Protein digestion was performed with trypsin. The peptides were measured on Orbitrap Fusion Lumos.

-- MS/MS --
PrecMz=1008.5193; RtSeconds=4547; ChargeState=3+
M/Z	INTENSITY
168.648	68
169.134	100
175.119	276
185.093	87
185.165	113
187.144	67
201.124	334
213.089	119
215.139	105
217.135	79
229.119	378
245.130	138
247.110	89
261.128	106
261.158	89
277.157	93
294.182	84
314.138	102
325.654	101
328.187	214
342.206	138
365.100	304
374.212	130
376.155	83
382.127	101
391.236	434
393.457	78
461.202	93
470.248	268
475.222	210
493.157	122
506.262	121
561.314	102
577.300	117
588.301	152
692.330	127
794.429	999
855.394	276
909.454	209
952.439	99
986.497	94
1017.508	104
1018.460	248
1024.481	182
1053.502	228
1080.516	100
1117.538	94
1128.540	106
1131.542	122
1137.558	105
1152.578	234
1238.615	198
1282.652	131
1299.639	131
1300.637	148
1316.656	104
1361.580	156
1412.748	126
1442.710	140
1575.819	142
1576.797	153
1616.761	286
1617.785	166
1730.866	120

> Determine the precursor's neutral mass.
Result 3022.536 Da; calc: (m/z − 1.00728) × 3.

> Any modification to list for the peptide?
Yes, this peptide has oxidation on M4.

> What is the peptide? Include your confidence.
DLVM[+15.9949]LLYETSLLSSGFTLDDPQVHASR
Probability correct: 90%

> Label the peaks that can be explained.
{"y1": 175.119, "y4": 470.248, "y7": 794.429, "y8": 909.454, "y9": 1024.481, "y10": 1137.558, "y11": 1238.615, "y13": 1442.710, "y15": 1616.761, "b2": 229.119, "b3": 328.187, "b4": 475.222, "b5": 588.301, "a2": 201.124, "int M[+15.9949]LL": 374.212}

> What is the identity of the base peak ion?
You are looking at y7 at m/z 794.429, which corresponds to the last 7 residues (PQVHASR), charge 1+.

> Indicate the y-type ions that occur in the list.
y1, y4, y7, y8, y9, y10, y11, y13 and y15.